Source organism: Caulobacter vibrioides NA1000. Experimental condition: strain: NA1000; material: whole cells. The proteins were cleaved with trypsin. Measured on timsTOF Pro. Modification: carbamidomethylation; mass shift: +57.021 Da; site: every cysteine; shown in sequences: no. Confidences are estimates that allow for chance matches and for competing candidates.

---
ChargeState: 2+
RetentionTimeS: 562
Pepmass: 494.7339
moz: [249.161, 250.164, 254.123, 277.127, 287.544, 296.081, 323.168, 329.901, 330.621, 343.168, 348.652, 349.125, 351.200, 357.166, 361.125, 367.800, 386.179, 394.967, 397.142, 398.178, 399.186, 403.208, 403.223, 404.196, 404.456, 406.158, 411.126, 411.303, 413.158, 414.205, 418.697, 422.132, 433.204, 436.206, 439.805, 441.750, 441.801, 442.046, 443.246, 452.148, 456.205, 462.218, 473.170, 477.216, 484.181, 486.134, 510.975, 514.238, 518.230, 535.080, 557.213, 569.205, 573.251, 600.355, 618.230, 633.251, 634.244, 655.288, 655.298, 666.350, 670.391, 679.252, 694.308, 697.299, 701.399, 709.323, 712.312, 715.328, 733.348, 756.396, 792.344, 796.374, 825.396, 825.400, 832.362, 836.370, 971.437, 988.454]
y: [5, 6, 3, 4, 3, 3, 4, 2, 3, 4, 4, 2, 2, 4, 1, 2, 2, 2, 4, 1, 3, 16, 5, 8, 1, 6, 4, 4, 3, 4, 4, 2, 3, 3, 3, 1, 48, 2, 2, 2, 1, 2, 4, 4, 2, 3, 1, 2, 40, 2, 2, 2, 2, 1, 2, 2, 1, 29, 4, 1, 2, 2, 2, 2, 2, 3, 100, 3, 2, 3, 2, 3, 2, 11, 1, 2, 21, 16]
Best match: YIGHDNNR (99%)
Molecular formula: C41H61N15O14
Mass error: +1.0 ppm
Share of listed intensity explained: 47%
Bond coverage: 5 of 7
Stretches of unproven order: N6-R8
Ions assigned: {"403.208": "y(3)+", "518.230": "y(4)+", "655.288": "y(5)+", "712.312": "y(6)+", "825.396": "y(7)+", "386.179": "y(3)-NH3+", "694.308": "y(6)-H2O+", "404.196": "y(7)-H2O++", "249.161": "a(2)+", "988.454": "prec+"}